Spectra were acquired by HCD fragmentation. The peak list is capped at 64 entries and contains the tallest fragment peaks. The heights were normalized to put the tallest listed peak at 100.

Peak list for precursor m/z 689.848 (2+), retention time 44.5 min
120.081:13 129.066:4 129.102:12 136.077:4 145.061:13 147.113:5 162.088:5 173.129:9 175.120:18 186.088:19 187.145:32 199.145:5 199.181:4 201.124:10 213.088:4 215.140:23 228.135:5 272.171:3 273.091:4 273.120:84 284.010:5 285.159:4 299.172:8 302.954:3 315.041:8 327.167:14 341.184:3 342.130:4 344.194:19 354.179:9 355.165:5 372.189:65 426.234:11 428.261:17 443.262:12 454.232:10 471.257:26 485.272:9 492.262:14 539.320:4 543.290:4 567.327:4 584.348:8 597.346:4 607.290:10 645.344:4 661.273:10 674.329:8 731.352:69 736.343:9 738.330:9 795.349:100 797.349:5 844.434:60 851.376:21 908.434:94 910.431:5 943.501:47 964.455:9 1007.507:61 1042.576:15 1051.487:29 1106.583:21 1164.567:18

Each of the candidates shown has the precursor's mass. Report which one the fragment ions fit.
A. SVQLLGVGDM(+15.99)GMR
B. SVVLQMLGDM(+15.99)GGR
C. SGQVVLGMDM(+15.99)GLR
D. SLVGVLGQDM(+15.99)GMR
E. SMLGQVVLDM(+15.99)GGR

The answer is C. In terms of matched b and y ions, the counts are 1 for A, 2 for B, 13 for C, 2 for D and 2 for E.

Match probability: 99%
Ion assignments: {"y1": 175.120, "y4": 492.262, "y5": 607.290, "y6": 738.330, "y7": 795.349, "y8": 908.434, "y9": 1007.507, "y10": 1106.583, "b2": 145.061, "b3": 273.120, "b4": 372.189, "b5": 471.257, "b6": 584.348, "y4-CH4SO": 428.261, "y5-CH4SO": 543.290, "y6-CH4SO": 674.329, "y7-CH4SO": 731.352, "y8-CH4SO": 844.434, "y9-CH4SO": 943.501, "y10-CH4SO": 1042.576, "b4-H2O": 354.179, "b4-NH3": 355.165, "b5-NH3": 454.232, "a4": 344.194, "a5": 443.262, "internal-GQ": 186.088, "internal-VV": 199.145, "internal-QV": 228.135, "internal-GQV": 285.159}